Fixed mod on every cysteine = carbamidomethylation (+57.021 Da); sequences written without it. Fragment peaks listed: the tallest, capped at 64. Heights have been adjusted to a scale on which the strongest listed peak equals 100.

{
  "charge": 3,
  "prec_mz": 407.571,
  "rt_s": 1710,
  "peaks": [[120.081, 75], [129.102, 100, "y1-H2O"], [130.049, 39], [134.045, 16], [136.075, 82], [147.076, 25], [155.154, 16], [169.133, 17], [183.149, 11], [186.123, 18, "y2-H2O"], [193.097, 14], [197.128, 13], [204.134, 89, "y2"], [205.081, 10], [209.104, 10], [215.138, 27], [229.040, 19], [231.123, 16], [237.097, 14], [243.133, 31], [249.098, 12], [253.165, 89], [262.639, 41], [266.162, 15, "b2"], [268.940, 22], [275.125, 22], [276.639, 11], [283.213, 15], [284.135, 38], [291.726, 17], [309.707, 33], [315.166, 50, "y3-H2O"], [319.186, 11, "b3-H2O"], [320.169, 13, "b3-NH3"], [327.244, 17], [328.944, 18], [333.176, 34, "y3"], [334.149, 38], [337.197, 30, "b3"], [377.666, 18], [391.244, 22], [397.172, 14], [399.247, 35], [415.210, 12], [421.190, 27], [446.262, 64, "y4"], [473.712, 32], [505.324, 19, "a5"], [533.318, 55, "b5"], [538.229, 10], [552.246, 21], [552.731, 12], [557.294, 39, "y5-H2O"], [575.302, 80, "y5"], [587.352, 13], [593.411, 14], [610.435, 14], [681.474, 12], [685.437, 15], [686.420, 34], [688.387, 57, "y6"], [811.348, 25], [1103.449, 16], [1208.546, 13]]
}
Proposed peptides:
  KHAPVLELEGK (high, 99%)
Mods: none
Molecular formula: C55H93N15O16
Calculated mass: 1219.6925 Da
Backbone bonds with an ion: 7 of 10
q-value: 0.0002

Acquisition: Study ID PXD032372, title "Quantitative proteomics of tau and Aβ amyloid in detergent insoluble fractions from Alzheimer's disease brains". The sample derives from Homo sapiens. Conditions of this sample: material: frontal cortex; clinical group: Alzheimer's disease. The peptides result from digestion with Lys-N. Fragment spectra were generated by HCD and measured on Orbitrap Eclipse.